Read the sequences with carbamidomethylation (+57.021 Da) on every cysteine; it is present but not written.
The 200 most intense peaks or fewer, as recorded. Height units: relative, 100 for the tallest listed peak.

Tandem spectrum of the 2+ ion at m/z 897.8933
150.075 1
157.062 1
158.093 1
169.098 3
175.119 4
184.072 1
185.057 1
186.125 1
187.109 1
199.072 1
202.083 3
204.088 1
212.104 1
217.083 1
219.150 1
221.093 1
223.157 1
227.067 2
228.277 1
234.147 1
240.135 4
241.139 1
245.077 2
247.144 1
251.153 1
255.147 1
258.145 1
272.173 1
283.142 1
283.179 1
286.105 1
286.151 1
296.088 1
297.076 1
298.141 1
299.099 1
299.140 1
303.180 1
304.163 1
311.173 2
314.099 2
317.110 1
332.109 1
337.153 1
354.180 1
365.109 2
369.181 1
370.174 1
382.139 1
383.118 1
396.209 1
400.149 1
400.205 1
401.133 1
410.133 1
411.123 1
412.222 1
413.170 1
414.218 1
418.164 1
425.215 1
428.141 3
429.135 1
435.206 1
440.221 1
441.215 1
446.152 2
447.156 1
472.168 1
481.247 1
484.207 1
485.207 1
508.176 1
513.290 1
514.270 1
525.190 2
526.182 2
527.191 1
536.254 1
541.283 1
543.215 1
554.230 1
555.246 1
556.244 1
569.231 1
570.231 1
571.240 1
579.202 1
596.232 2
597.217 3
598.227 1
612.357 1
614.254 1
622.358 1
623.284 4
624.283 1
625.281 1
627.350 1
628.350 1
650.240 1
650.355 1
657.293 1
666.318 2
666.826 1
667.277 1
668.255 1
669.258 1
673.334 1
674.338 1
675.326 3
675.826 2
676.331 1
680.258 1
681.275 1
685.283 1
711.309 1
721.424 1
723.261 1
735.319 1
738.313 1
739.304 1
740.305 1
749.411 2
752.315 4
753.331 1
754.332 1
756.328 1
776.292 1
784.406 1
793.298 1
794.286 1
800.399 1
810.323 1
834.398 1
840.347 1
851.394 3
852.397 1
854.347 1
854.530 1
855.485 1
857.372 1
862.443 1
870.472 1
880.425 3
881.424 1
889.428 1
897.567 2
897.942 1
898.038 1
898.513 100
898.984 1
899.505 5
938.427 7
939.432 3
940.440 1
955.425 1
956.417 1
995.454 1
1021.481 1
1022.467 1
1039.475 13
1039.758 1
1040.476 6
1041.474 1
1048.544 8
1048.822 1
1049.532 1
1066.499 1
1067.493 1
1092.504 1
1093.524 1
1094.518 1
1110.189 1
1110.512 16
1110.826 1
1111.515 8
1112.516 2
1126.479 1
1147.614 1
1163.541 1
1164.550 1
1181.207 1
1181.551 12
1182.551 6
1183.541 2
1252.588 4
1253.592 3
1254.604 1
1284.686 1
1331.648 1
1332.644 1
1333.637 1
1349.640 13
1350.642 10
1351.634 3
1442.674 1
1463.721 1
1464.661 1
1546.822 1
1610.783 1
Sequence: EDSNPAAATSVESTMER 0.99
Elemental formula: C70H115N21O32S | Matched intensity: 49% | Cleavages seen: 14 of 16 | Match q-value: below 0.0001 | Protein: Uncharacterized protein (A0A8R2GDA7) | Measured neutral mass: 1793.772 Da | Order not fixed by the main ion series: E1-D2, V11-E12
Ions assigned:
- 1110.512: y10
- 1349.640: y13
- 1039.475: y9
- 1181.551: y11
- 1350.642: y13 isotope
- 1111.515: y10 isotope
- 938.427: y8
- 1040.476: y9 isotope
- 1182.551: y11 isotope
- 1252.588: y12
- 175.119: y1
- 623.284: y5
- 240.135: internal-PAA
- 1351.634: y13 2nd isotope
- 428.141: b4-H2O
- 675.326: y13++
- 851.394: y7
- 597.217: b6-NH3
- 939.432: y8 isotope
- 169.098: internal-PA
- 1253.592: y12 isotope
- 202.083: internal-SN
- 1112.516: y10 2nd isotope
- 245.077: b2
- 526.182: b5-NH3
- 314.099: b3-H2O
- 675.826: y13++ isotope
- 311.173: internal-PAAA
- 227.067: b2-H2O
- 525.190: b5-H2O
- 446.152: b4
- 666.318: y13-H2O++
- 596.232: b6-H2O
- 1041.474: y9 2nd isotope
- 852.397: y7 isotope
- 668.255: b7-NH3
- 1092.504: y10-H2O
- 685.283: b7
- 667.277: b7-H2O
- 332.109: b3
- 184.072: internal-SN-H2O
- 1163.541: y11-H2O
- 412.222: internal-PAAAT
- 624.283: y5 isotope
- 666.826: y13-H2O++ isotope
- 1331.648: y13-H2O
- 676.331: y13++ 2nd isotope
- 435.206: y3
- 212.104: internal-NP
- 756.328: b8
- 1254.604: y12 2nd isotope
- 738.313: b8-H2O
- 536.254: y4
- 940.440: y8 2nd isotope
- 543.215: b5
- 614.254: b6
- 304.163: y2
- 187.109: internal-SV
- 1332.644: y13-H2O isotope
- 299.099: internal-DSN-H2O
- 317.110: internal-DSN
- 1333.637: y13-H2O 2nd isotope
- 158.093: y1-NH3
- 1164.550: y11-H2O isotope
- 217.083: a2
- 241.139: internal-PAA isotope
- 283.142: internal-NPA
- 857.372: b9
- 840.347: b9-NH3
- 625.281: y5 2nd isotope
- 286.151: y2-H2O
- 354.180: internal-NPAA
- 669.258: b7-NH3 isotope
- 447.156: b4 isotope
- 370.174: internal-SNPA

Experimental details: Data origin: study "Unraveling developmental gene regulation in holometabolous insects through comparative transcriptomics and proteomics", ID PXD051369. Derived from Bombyx mori. Experimental condition: material: whole animal; time: pupa, day 3 post-pupation; stage: pupa. Digestion enzyme: trypsin. Acquired on Orbitrap Exploris 480 with HCD.